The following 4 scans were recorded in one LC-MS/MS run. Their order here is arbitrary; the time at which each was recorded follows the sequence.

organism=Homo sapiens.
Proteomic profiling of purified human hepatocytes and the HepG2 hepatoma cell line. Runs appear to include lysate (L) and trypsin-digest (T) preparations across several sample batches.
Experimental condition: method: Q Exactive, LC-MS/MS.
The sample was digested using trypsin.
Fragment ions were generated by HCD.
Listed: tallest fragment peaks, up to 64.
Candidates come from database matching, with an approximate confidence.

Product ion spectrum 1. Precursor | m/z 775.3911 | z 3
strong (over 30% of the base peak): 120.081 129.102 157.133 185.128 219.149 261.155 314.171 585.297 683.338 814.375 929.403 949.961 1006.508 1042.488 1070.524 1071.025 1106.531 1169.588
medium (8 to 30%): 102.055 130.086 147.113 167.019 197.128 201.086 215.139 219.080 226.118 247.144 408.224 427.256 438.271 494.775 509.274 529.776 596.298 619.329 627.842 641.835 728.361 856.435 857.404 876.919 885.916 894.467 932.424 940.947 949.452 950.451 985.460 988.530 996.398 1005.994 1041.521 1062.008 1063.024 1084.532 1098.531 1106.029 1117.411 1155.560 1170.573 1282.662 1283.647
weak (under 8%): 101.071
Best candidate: LAELQQRSDQLLDMSSTFNK (firm)
Peak identities: 185.128 -> b_2, 929.403 -> y_8, 157.133 -> a_2, 314.171 -> b_3, 1042.488 -> y_9, 120.081 -> immonium F, 1071.025 -> y_18(2+)+i, 814.375 -> y_7, 683.338 -> y_6, 261.155 -> y_2, 1106.531 -> y_19(2+)+i, 129.102 -> y_1-H2O, 585.297 -> b_10(2+), 949.961 -> b_17-H2O(2+), 1070.524 -> y_18(2+), 1169.588 -> b_10, 1005.994 -> y_17(2+), 596.298 -> y_5, 641.835 -> b_11(2+), 102.055 -> immonium E, 950.451 -> b_17-NH3(2+), 940.947 -> y_16-NH3(2+), 1041.521 -> b_9, 147.113 -> y_1, 1283.647 -> y_11, 949.452 -> y_16(2+), 1106.029 -> y_19(2+), 408.224 -> y_3, 1282.662 -> b_11, 509.274 -> y_4, 1155.560 -> y_10, 856.435 -> b_15-NH3(2+), 201.086 -> int. AE, 876.919 -> y_15-NH3(2+), 427.256 -> b_4, 130.086 -> y_1-NH3, 1062.008 -> y_18-NH3(2+), 219.080 -> int. MS, 101.071 -> immonium Q
Eluted at 134.7 min

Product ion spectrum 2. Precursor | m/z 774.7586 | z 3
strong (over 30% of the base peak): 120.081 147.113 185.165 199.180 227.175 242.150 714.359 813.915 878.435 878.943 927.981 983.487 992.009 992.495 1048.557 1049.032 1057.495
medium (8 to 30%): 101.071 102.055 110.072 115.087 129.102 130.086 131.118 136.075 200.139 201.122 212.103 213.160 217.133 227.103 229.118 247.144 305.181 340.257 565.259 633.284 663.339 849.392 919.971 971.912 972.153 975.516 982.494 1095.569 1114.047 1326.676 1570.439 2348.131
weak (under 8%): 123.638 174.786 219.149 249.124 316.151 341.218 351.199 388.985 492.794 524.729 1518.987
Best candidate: LLLQVESLTTELSAERSFSAK (firm)
Peak identities: 227.175 -> b_2, 199.180 -> a_2, 878.943 -> y_16(2+)+i, 927.981 -> y_17(2+), 120.081 -> immonium F, 983.487 -> y_18-NH3(2+), 242.150 -> int. LQ, 1048.557 -> y_19(2+), 878.435 -> y_16(2+), 992.009 -> y_18(2+), 813.915 -> y_15(2+), 147.113 -> y_1, 982.494 -> y_9, 129.102 -> y_1-H2O, 101.071 -> immonium Q, 663.339 -> y_12(2+), 1095.569 -> y_10, 130.086 -> y_1-NH3, 200.139 -> y_2-H2O, 340.257 -> b_3, 201.122 -> y_2-NH3, 229.118 -> int. VE, 102.055 -> immonium E, 305.181 -> y_3, 341.218 -> int. LQV, 316.151 -> int. VES
Eluted at 194.3 min

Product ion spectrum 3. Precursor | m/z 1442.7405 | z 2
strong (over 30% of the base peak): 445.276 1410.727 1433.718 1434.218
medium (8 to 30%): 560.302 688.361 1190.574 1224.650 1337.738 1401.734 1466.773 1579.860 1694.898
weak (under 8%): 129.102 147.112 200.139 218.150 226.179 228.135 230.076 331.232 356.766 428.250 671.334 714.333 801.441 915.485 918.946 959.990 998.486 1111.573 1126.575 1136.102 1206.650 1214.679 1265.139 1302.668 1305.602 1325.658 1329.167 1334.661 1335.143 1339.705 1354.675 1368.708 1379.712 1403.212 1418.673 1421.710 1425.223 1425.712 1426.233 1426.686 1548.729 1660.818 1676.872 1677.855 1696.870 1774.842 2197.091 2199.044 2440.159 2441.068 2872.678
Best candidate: EVEQEVQRILLELDM[+15.9949]QNIQDNLAK (firm)
Peak identities: 1410.727 -> parent-CH4SO(2+), 1434.218 -> parent-NH3(2+), 1433.718 -> parent-H2O(2+), 445.276 -> y_4, 1694.898 -> b_14, 1337.738 -> b_11, 1190.574 -> y_10, 560.302 -> y_5, 1466.773 -> b_12, 1224.650 -> b_10, 688.361 -> y_6, 1579.860 -> b_13, 331.232 -> y_3, 1126.575 -> y_10-CH4SO, 1111.573 -> b_9, 218.150 -> y_2, 915.485 -> y_8, 998.486 -> b_8, 1305.602 -> y_11, 1418.673 -> y_12, 671.334 -> y_6-NH3, 200.139 -> y_2-H2O, 1677.855 -> b_14-NH3, 1325.658 -> b_22-NH3(2+), 147.112 -> y_1, 1676.872 -> b_14-H2O, 129.102 -> y_1-H2O, 801.441 -> y_7, 1660.818 -> y_14, 714.333 -> b_6, 230.076 -> int. DN, 2197.091 -> b_18, 2440.159 -> b_20, 428.250 -> y_4-NH3, 1206.650 -> b_10-H2O, 228.135 -> int. VQ
Eluted at 209.1 min

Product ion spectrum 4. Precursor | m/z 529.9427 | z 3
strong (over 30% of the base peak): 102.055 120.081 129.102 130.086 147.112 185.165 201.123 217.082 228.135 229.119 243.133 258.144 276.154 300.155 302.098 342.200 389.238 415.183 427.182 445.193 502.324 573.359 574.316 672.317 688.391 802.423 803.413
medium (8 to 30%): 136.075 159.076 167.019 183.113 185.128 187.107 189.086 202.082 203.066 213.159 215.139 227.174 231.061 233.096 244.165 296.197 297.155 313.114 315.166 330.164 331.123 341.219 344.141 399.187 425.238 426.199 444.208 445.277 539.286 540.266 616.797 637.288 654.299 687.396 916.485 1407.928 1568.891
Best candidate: LNSELDLDDAILEK (firm)
Peak identities: 803.413 -> y_7, 389.238 -> y_3, 147.112 -> y_1, 688.391 -> y_6, 201.123 -> int. LD-CO, 129.102 -> y_1-H2O, 502.324 -> y_4, 217.082 -> int. SE, 573.359 -> y_5, 276.154 -> y_2, 229.119 -> int. LD, 130.086 -> y_1-NH3, 228.135 -> b_2, 258.144 -> y_2-H2O, 102.055 -> immonium E, 302.098 -> int. DDA, 672.317 -> b_6, 243.133 -> int. EL, 300.155 -> int. DAI, 427.182 -> b_4-NH3, 342.200 -> int. LDL, 445.193 -> int. SELD, 415.183 -> int. LDDA, 444.208 -> b_4, 202.082 -> int. NS, 189.086 -> int. SE-CO, 215.139 -> int. EL-CO, 231.061 -> int. DD, 426.199 -> b_4-H2O, 315.166 -> b_3, 185.128 -> int. AI, 330.164 -> int. SEL, 227.174 -> int. IL, 313.114 -> int. NSE-H2O, 540.266 -> b_5-NH3, 539.286 -> b_5-H2O, 297.155 -> b_3-H2O, 203.066 -> int. DD-CO, 331.123 -> int. NSE
Eluted at 137.5 min